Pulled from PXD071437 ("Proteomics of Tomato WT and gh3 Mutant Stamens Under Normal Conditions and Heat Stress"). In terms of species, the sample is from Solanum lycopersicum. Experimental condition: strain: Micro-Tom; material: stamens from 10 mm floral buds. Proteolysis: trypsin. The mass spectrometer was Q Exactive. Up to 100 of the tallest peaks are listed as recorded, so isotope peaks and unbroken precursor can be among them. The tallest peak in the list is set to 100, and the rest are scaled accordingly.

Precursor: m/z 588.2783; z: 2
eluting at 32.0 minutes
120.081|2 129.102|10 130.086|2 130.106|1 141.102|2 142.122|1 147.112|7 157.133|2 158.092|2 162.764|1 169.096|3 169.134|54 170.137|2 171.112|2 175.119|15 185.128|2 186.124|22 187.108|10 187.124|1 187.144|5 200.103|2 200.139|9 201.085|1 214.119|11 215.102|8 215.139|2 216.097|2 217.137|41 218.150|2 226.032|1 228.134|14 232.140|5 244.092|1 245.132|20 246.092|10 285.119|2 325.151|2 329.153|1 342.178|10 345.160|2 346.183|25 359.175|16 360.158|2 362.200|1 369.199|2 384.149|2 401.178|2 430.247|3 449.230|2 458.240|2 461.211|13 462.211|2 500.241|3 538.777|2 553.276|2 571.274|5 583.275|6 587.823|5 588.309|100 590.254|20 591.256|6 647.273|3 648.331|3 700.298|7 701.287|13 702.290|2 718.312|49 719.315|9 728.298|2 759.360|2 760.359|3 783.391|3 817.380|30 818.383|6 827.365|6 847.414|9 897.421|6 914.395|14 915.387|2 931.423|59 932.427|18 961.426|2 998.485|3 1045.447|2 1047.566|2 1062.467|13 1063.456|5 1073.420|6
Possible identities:
1) LMNVQEDNGR (0.99)
PTMs: none | Matched intensity: 59% | Bonds covered: 9 of 9 | Neutral mass: 1174.542 Da
Peaks accounted for:
mz,ion
175.119,y1 +R
232.140,y2 +G
346.183,y3 +N
461.211,y4 +D
590.254,y5 +E
718.312,y6 +Q
817.380,y7 +V
931.423,y8 +N
1062.467,y9 +M
245.132,b2 +LM
359.175,b3 +N
458.240,b4 +V
158.092,y1-17
329.153,y3-17
700.298,y6-18
701.287,y6-17
914.395,y8-17
217.137,a2
430.247,a4
186.124,NV-28 internal
200.139,VQ-28 internal
214.119,NV internal
228.134,VQ internal
246.092,MN internal
342.178,NVQ internal
345.160,MNV internal
462.211,y4 isotope
591.256,y5 isotope
702.290,y6-17 isotope
719.315,y6 isotope
818.383,y7 isotope
932.427,y8 isotope